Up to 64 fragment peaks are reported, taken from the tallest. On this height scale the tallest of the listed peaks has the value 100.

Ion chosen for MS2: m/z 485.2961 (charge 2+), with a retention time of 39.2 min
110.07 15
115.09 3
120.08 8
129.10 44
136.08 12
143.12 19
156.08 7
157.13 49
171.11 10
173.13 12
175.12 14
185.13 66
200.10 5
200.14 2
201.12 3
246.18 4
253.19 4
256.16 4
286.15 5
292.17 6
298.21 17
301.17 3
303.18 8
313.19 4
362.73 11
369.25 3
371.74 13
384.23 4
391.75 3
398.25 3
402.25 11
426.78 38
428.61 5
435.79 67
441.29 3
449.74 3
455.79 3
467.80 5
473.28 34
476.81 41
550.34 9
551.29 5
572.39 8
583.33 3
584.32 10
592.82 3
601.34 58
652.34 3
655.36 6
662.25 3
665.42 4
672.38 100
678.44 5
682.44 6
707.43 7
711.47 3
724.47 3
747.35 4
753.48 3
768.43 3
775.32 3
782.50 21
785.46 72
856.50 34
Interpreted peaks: 143.12 (internal AV-28) | 157.13 (a2) | 171.11 (internal AV) | 175.12 (y1) | 185.13 (b2) | 200.10 (internal AQ) | 256.16 (internal ALA) | 286.15 (y2-17) | 298.21 (b3) | 301.17 (y5^2) | 303.18 (y2) | 313.19 (internal LAQ) | 369.25 (b4) | 384.23 (internal ALAQ) | 402.25 (y3) | 473.28 (y4) | 550.34 (b6-18) | 584.32 (y5-17) | 601.34 (y5) | 655.36 (y6-17) | 672.38 (y6) | 785.46 (y7) | 856.50 (y8)
Interpretation: LALAQAVQR
Assignment confidence: 0.99
PTMs: none
Molecular formula: C42H76N14O12
Monoisotopic mass: 968.5767 Da
Bonds covered: 8 of 8
Protein match: C-1-tetrahydrofolate synthase, cytoplasmic (MTHFD1, P11586)
Position in protein: 796-804
Species: Homo sapiens
Observed mass: 968.578 Da
Residues whose order the peaks leave open: none

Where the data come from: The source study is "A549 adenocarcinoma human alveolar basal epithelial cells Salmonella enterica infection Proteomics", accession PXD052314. The study's record names Escherichia coli and Homo sapiens. Sample conditions: strain: A549; material: cells. The workflow contained no protease digestion step. Instrument and fragmentation method: Orbitrap Exploris 480, HCD.